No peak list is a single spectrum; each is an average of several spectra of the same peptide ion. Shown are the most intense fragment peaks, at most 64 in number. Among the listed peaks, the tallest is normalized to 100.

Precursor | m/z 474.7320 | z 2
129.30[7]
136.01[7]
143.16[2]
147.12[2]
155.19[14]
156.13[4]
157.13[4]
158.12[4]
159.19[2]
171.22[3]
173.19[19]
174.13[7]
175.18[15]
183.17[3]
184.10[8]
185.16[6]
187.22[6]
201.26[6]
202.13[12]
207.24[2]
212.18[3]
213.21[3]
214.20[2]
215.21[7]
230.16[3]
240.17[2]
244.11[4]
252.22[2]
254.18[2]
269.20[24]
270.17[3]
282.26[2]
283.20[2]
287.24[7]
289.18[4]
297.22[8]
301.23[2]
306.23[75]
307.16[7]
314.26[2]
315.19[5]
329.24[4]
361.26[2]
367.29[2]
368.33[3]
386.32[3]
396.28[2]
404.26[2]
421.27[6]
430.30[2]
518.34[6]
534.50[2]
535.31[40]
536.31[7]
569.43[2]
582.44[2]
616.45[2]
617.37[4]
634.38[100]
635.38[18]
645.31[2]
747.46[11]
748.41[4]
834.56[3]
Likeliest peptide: GGSIVNDMR
Chance of being right: 99%
Molecular formula: C37H65N13O14S | Calculated monoisotopic mass: 947.4495 Da | Share of listed intensity explained: 65% | Bonds covered: 7 of 8 | Order not shown by the fragments: none
Matched peaks: 157.13 [y1-H2O], 175.18 [y1], 184.10 [b3-H2O], 202.13 [b3], 287.24 [a4], 289.18 [y2-NH3], 297.22 [b4-H2O], 306.23 [y2], 315.19 [b4], 386.32 [a5], 396.28 [b5-H2O], 404.26 [y3-NH3], 421.27 [y3], 518.34 [y4-NH3], 535.31 [y4], 536.31 [y4 isotope], 617.37 [y5-NH3], 634.38 [y5], 635.38 [y5 isotope], 747.46 [y6], 748.41 [y6 isotope], 834.56 [y7]

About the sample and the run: Sample source (organism): Zea mays. Tandem mass spectra were obtained by HCD. Fragment tolerance: 0.5 m/z.